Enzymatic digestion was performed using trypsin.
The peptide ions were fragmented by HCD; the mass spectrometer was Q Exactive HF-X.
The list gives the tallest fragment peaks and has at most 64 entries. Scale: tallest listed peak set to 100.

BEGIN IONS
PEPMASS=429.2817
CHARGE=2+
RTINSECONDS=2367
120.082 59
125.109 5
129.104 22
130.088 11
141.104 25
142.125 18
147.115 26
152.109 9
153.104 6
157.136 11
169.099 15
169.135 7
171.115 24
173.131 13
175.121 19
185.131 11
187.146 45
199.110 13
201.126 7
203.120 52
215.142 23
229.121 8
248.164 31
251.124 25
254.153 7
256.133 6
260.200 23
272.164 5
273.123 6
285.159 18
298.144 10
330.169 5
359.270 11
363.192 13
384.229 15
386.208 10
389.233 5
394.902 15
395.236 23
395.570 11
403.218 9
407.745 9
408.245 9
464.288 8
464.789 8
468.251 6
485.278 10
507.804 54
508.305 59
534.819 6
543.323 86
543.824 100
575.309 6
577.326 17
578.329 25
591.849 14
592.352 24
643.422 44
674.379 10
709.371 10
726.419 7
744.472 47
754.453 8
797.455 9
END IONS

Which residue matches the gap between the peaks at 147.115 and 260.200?
The gap comes to 113.085. The residue that fits is leucine or isoleucine (L/I), residue mass 113.084.

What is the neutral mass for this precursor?
Taking the proton mass 1.00728 off the m/z and then multiplying by 2 gives 856.549 Da.

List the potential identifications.
LTGNIVIK - confident

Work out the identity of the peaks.
  147.115 y1
  260.200 y2
  359.270 y3
  643.422 y6
  744.472 y7
  215.142 b2
  272.164 b3
  386.208 b4
  129.104 y1-H2O
  130.088 y1-NH3
  254.153 b3-H2O
  187.146 a2
  273.123 int TGN
  285.159 int GNI
  384.229 int GNIV

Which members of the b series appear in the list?
b2, b3 and b4.

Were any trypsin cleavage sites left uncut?
Missed cleavages: none.

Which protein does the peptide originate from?
Lipid II isoglutaminyl synthase (glutamine-hydrolyzing) subunit GatD (gatD, A0AB35G1G4, Leuconostoc gelidum), residues 140 to 147 (other genes whose proteins hold it: 1).

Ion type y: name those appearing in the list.
y1, y2, y3, y6 and y7.